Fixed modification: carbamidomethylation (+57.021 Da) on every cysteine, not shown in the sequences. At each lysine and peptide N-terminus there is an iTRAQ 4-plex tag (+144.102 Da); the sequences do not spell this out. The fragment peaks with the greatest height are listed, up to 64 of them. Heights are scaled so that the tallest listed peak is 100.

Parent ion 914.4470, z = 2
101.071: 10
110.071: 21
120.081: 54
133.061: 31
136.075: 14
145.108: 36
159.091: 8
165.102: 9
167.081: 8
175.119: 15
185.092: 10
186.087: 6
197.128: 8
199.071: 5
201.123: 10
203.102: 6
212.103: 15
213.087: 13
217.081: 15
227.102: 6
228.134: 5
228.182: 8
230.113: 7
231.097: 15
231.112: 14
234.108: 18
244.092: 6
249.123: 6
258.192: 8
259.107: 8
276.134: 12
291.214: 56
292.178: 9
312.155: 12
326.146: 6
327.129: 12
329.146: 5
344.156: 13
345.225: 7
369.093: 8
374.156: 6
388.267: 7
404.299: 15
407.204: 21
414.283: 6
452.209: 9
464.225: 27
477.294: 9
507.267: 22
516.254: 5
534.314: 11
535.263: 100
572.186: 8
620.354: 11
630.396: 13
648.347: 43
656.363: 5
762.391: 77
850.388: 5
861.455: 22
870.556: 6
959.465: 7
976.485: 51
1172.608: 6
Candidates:
1. FDGALNVDLTEFQTN, 0.99
Mass error: -0.8 ppm
Matched intensity: 64%
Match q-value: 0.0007
Precursor neutral mass: 1826.879 Da
Termini: one end was not made by the enzyme
Order not shown by the fragments: L9-Q13
Identified fragments:
101.071: 10 imm. Q
110.071: 21 none
120.081: 54 imm. F
133.061: 31 y1
136.075: 14 none
145.108: 36 cleaved tag
159.091: 8 none
165.102: 9 none
167.081: 8 none
175.119: 15 none
185.092: 10 none
186.087: 6 none
197.128: 8 none
199.071: 5 none
201.123: 10 none
203.102: 6 int(TE-CO)
212.103: 15 int(QT-H2O)
213.087: 13 int(TE-H2O)
217.081: 15 y2-NH3
227.102: 6 none
228.134: 5 int(LN)
228.182: 8 none
230.113: 7 int(QT)
231.097: 15 int(TE)
231.112: 14 none
234.108: 18 y2
244.092: 6 int(DGA)
249.123: 6 none
258.192: 8 none
259.107: 8 none
276.134: 12 int(FQ)
291.214: 56 none
292.178: 9 b1
312.155: 12 none
326.146: 6 none
327.129: 12 none
329.146: 5 int(NVD)
344.156: 13 y3-H2O
345.225: 7 none
369.093: 8 none
374.156: 6 none
388.267: 7 none
404.299: 15 none
407.204: 21 b2
414.283: 6 none
452.209: 9 none
464.225: 27 b3
477.294: 9 none
507.267: 22 a4
516.254: 5 none
534.314: 11 none
535.263: 100 b4
572.186: 8 none
620.354: 11 a5
630.396: 13 none
648.347: 43 b5
656.363: 5 none
762.391: 77 b6
850.388: 5 none
861.455: 22 b7
870.556: 6 none
959.465: 7 b8-NH3
976.485: 51 b8
1172.608: 6 b10-H2O

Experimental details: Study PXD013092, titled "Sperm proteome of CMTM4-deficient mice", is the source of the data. Origin (species): Mus musculus. Recorded for this sample: material: sperm; itraq mix: Cmtm4 knockout and wild type. The protease used was trypsin. Which instrument? Q Exactive.